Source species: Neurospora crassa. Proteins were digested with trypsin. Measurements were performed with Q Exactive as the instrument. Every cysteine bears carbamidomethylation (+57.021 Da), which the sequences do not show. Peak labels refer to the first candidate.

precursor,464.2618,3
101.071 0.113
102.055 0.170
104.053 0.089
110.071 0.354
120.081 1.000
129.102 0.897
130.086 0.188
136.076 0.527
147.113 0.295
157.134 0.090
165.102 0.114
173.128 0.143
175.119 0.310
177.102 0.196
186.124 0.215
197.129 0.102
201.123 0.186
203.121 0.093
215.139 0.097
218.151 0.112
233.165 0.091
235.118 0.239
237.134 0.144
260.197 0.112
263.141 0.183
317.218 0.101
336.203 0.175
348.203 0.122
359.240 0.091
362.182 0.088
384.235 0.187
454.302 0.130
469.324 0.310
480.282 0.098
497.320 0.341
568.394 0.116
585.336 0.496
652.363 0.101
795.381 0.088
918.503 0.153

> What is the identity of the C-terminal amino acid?
Lysine [K].

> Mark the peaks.
147.113 [y1+], 260.197 [y2+], 317.218 [y3+], 480.282 [y4+], 795.381 [y7+], 384.235 [b4+], 497.320 [b5+], 129.102 [y1-H2O+], 130.086 [y1-NH3+], 469.324 [a5+], 102.055 [imm. E], 136.076 [imm. Y]

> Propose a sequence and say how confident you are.
RGLGLVEADYGIK
Assignment confidence: very strong, 99%
Also possible: none found